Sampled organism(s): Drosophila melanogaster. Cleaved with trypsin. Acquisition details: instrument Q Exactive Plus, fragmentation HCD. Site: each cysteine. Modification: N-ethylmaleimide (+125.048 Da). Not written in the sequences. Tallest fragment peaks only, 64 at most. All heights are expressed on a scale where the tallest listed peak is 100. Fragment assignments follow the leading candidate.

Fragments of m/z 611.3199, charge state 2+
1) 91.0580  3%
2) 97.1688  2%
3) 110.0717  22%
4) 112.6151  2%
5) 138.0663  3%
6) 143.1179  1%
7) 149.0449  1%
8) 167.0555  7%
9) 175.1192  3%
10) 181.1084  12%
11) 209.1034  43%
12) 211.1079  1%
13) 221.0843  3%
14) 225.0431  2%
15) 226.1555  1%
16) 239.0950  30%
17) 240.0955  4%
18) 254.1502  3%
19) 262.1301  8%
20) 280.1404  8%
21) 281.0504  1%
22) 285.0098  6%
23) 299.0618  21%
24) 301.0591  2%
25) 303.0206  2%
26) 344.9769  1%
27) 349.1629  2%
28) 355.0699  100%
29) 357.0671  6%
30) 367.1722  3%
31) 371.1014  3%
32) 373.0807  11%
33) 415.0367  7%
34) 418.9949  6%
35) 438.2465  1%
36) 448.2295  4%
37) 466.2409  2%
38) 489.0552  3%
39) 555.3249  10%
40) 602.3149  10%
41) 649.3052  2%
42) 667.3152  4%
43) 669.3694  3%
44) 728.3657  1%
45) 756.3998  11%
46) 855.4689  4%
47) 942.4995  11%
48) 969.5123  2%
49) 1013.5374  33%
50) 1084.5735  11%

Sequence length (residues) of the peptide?
It contains 12 residues.

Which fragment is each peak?
y1+ +R 175.12; y5+ 555.32; y6+ +N 669.37; y7+ +S 756.40; y8+ +V 855.47; y9+ +S 942.50; y10+ +A 1013.54; y11+ +A 1084.57; b2+ +HA 209.10; b3+ +A 280.14; b4+ +S 367.17; b5+ +V 466.24; b7+ +SN 667.32; b3-H2O+ 262.13; b4-H2O+ 349.16; b5-H2O+ 448.23; b7-H2O+ 649.31; a2+ 181.11; a5+ 438.25; prec-H2O++ 602.31; imm H 110.07

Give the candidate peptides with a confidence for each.
HAASVSNPPVSR
Probability: 0.99

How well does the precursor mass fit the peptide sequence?
Computed m/z 611.3204, giving -0.8 ppm error.

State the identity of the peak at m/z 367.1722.
m/z 367.1722 = b4+; the first 4 residues (HAAS), charge 1+.